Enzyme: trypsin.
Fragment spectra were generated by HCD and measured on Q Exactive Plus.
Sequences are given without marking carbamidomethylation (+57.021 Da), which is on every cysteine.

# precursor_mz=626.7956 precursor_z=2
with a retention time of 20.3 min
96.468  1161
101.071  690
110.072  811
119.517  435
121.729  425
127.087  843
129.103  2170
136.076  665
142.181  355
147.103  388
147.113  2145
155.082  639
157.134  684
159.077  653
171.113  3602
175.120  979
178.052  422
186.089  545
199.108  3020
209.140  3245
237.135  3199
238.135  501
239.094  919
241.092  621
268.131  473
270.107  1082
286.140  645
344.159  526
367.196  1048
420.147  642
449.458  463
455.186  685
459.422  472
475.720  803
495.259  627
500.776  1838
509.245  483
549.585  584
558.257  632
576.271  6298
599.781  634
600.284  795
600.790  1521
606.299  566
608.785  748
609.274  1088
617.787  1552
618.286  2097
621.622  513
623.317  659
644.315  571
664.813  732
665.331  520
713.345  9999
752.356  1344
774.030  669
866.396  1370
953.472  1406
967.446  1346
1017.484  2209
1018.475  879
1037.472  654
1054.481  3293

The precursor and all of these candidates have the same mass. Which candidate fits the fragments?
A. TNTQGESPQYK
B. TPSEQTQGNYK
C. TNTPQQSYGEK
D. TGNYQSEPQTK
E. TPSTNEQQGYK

Choose E, TPSTNEQQGYK.

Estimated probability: 0.99
Assigned peaks: 101.071 immonium Q, 129.103 y1-H2O, 136.076 immonium Y, 147.113 y1, 171.113 a2, 199.108 b2, 268.131 b3-H2O, 286.140 b3, 367.196 y3, 495.259 y4, 576.271 y10++, 617.787 precursor-H2O++, 618.286 precursor-NH3++, 623.317 y5, 752.356 y6, 866.396 y7, 967.446 y8, 1054.481 y9